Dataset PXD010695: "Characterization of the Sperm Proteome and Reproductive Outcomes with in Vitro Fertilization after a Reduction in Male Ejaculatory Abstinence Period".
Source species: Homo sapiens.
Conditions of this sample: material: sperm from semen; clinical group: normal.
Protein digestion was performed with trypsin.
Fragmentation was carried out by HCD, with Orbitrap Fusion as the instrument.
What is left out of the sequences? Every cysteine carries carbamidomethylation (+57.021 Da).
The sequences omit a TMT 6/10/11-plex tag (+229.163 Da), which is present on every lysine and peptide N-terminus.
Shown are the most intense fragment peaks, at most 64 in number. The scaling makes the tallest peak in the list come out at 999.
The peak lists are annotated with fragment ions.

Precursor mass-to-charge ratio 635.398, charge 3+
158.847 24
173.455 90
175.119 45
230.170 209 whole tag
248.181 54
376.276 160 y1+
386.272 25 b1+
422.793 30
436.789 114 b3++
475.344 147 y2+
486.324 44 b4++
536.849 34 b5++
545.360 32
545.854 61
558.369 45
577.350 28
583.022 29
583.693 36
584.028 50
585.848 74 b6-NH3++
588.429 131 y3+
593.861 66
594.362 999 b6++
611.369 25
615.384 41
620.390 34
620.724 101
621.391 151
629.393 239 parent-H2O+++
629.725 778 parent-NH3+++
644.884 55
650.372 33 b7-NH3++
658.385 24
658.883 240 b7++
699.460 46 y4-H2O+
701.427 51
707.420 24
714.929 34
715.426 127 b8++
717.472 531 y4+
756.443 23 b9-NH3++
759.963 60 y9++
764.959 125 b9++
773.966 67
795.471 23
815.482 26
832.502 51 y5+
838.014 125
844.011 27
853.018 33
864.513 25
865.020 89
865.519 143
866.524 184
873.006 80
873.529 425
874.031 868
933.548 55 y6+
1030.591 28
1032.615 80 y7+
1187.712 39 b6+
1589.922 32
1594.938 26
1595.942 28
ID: RKEVTDEIVK (0.99)
Modifications: only the fixed ones
Calculated mass: 1903.1711 Da
Intensity explained: 57%
Backbone bonds with an ion: 8 of 9
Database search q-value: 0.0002
From protein: Tryptophan--tRNA ligase, cytoplasmic (WARS1, P23381)
Protein's organism: Homo sapiens
Order not fixed by the main ion series: K2-E3